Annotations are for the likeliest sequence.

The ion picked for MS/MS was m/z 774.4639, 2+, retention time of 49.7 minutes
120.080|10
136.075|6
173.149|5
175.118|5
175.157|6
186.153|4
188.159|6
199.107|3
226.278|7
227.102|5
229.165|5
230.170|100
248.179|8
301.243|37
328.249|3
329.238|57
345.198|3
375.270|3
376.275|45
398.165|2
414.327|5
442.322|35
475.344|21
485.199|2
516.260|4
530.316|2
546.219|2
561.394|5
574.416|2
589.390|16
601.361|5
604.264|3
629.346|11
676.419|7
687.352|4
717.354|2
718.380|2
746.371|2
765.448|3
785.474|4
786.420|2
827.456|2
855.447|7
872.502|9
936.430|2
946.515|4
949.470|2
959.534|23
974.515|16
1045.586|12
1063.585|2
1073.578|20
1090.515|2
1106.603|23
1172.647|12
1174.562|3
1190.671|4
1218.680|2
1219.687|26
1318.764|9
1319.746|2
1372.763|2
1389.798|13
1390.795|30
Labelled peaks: 376.275 -> y1, 475.344 -> y2, 574.416 -> y3, 785.474 -> y6, 872.502 -> y7, 959.534 -> y8, 1106.603 -> y9, 1219.687 -> y10, 329.238 -> b1, 442.322 -> b2, 589.390 -> b3, 676.419 -> b4, 974.515 -> b8, 1073.578 -> b9, 1172.647 -> b10, 301.243 -> a1, 414.327 -> a2, 561.394 -> a3, 946.515 -> a8, 1045.586 -> a9, 120.080 -> F immonium, 230.170 -> tag ion
Matches: {"[TMT6plex]-VLFSSN[Ammonia-loss]GGVVK[TMT6plex]": "70%"}
Neutral mass: 1546.913 Da

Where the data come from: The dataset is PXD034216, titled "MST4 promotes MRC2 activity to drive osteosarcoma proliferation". The analysed material came from Homo sapiens. The sample: strain: SaOS-2; material: osteosarcoma cells; tmt mix: MST4 overexpression and empty vector control, three replicates each. The sample was digested using trypsin. The peptide ions were fragmented by HCD; the mass spectrometer was Orbitrap Fusion.